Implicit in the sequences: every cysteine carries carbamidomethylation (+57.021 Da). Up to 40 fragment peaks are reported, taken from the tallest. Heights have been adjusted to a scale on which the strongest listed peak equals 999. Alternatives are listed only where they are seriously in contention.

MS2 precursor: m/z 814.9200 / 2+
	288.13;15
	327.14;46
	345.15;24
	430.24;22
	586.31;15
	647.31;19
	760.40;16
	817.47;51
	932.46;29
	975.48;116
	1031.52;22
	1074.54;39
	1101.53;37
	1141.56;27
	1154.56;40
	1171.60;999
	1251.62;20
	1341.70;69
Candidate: WTGIPVSQLQQSER
Chance of being right: 0.99
Modified residues: none | Molecular formula: C71H113N21O23 | Calculated mass: 1627.8318 Da | Share of listed intensity explained: 87% | Protein: Uncharacterized protein (PPAR00522_LOCUS10826, A0A7S0UX72) | Protein positions: 321-334
Peak assignments: 647.31: y5, 760.40: y6 +L, 975.48: y8 +SQ, 1074.54: y9 +V, 1171.60: y10 +P, 586.31: y10(2+), 1341.70: y12 +GI, 288.13: b2 +WT, 345.15: b3 +G, 1154.56: y10-17, 327.14: b3-18

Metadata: The sample is from Polytomella sp. SAG 198.80. The study asks which metabolic pathways let the non-photosynthetic green alga Polytomella sp. assimilate butyrate, a volatile fatty acid found in dark fermentation effluents. Cells were grown on acetate or butyrate at 1 gC/L, sampled in exponential phase and compared by label-free quantitative proteomics, with three biological replicates per carbon source. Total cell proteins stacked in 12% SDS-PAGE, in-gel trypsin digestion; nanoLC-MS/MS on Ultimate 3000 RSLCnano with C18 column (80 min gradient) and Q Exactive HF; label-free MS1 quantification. Experimental condition: strain: SAG 198.80; material: cells; medium: HBP medium with butyrate (1 gC/L); time: exponential growth phase. The digesting enzyme was trypsin. Instrument: Q Exactive HF.